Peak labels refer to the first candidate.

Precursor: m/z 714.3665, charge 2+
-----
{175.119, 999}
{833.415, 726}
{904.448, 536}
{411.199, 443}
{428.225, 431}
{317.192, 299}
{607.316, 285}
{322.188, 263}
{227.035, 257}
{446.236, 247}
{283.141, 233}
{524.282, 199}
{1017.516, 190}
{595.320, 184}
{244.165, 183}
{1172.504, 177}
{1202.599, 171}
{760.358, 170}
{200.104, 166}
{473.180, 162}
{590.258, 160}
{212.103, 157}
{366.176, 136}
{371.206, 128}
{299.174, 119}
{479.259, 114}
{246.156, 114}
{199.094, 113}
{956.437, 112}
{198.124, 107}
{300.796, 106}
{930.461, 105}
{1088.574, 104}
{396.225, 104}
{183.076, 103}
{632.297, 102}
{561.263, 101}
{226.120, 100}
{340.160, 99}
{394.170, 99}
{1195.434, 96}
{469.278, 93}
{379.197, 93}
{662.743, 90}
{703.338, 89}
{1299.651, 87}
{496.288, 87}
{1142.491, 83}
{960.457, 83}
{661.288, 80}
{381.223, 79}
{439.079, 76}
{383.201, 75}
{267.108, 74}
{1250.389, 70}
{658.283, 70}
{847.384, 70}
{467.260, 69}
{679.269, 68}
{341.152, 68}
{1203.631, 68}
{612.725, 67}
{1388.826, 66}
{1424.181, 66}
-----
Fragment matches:
  244.165 y2 +PK
  381.223 y3 +H
  607.316 y5 +PE
  833.415 y7 +PE
  904.448 y8 +A
  1017.516 y9 +L
  1088.574 y10 +A
  1202.599 y11 +N
  1299.651 y12 +P
  226.120 b2 +[Carbamidomethyl]-AP
  340.160 b3 +N
  411.199 b4 +A
  524.282 b5 +L
  595.320 b6 +A
  394.170 b4-NH3
  632.297 b12-H2O²⁺
  198.124 a2
  383.201 a4
  496.288 a5
  283.141 int PNA
  396.225 int PNAL
  467.260 int PNALA
  590.258 int PEPEH
Rank 1: [Carbamidomethyl]-APNALAPEPEHPK
Estimated confidence: moderate, 75%
Other possibilities: anything else [very weak, 25%]
Observed mass: 1426.718 Da

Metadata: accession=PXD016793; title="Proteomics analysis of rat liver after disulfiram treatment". The sample comes from Rattus norvegicus. The sample: strain: Sprague-Dawley; material: liver; treatment: disulfiram; dose: 100 mg/kg body weight; medium: standard diet; time: 12 weeks. Cleavage enzyme: trypsin. How were the spectra acquired? On Q Exactive, using HCD.